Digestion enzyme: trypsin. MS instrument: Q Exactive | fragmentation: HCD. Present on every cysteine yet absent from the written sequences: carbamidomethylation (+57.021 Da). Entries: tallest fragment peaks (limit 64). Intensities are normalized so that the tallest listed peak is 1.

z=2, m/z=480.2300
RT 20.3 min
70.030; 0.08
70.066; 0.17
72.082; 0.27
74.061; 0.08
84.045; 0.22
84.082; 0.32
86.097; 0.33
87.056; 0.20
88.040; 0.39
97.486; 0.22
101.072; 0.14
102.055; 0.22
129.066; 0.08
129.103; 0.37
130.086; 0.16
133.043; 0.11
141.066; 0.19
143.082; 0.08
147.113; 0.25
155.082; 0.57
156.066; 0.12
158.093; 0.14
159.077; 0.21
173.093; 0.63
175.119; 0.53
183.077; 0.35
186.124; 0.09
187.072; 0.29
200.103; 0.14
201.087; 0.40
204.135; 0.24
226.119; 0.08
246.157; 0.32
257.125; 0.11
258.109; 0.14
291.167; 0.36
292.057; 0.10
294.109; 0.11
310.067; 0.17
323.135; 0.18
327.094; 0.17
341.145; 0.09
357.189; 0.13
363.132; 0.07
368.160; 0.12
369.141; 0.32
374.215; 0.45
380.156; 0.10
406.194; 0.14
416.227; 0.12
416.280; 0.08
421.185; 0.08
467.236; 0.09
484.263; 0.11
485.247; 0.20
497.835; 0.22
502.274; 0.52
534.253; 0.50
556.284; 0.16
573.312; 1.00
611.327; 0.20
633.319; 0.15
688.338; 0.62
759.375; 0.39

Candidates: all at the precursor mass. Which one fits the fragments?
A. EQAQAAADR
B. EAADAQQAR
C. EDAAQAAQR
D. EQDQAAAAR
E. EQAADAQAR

Candidate B. b and y ions that find a matching peak: 2 for A, 8 for B, 3 for C, 3 for D and 4 for E.

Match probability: 0.99
Labelled peaks:
| m/z | ion |
|---|---|
| 175.119 | y1 |
| 246.157 | y2 |
| 374.215 | y3 |
| 502.274 | y4 |
| 573.312 | y5 |
| 688.338 | y6 |
| 759.375 | y7 |
| 201.087 | b2 |
| 158.093 | y1-NH3 |
| 357.189 | y3-NH3 |
| 484.263 | y4-H2O |
| 485.247 | y4-NH3 |
| 556.284 | y5-NH3 |
| 183.077 | b2-H2O |
| 369.141 | b4-H2O |
| 102.055 | a1 |
| 173.093 | a2 |
| 143.082 | int(AA) |
| 159.077 | int(AD-CO) |
| 187.072 | int(AD) |
| 200.103 | int(AQ) |
| 257.125 | int(QQ) |
| 258.109 | int(AAD) |
| 84.045 | Imm-E-H2O |
| 88.040 | Imm-D |
| 101.072 | Imm-Q |